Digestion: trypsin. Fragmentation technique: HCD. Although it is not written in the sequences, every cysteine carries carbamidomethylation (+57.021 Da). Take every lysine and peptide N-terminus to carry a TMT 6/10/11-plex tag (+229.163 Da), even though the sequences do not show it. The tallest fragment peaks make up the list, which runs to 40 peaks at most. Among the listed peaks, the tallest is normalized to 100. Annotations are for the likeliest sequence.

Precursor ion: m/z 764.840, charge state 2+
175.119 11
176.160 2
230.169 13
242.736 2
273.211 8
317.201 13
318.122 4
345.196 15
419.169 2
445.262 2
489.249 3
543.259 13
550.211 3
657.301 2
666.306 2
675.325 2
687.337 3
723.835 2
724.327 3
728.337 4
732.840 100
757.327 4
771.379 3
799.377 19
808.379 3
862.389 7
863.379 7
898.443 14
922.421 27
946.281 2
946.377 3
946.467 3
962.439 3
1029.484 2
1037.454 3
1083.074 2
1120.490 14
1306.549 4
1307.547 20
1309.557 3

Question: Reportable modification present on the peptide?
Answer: Yes, list oxidation on M2.

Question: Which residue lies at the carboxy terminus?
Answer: Arginine (R).

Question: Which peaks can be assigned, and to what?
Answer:
y1 +R: 175.119
y5: 666.306
y7 +AA: 808.379
y8 +N: 922.421
y9 +D: 1037.454
b1 +D: 345.196
b6: 863.379
b7 +V: 962.439
y2-NH3: 318.122
y3-NH3: 419.169
y4-NH3: 550.211
y10-CH4SO: 1120.490
b3-CH4SO: 543.259
b4-CH4SO: 657.301
b5-CH4SO: 728.337
b6-CH4SO: 799.377
b7-CH4SO: 898.443
b8-CH4SO: 1029.484
a1: 317.201
p-CH4SO++: 732.840
whole tag: 230.169

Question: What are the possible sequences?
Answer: DM[Oxidation]DNAAVMTCR (0.99)

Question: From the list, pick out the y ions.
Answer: y1, y5, y7, y8 and y9.

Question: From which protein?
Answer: proline--tRNA ligase (CHLRE_10g429100v5, A0A2K3D9Q8), residues 415 to 425.

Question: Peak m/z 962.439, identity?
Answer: m/z 962.439 = b7; the first 7 residues (DMDNAAV), charge 1+.

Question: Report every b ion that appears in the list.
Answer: b1, b6 and b7.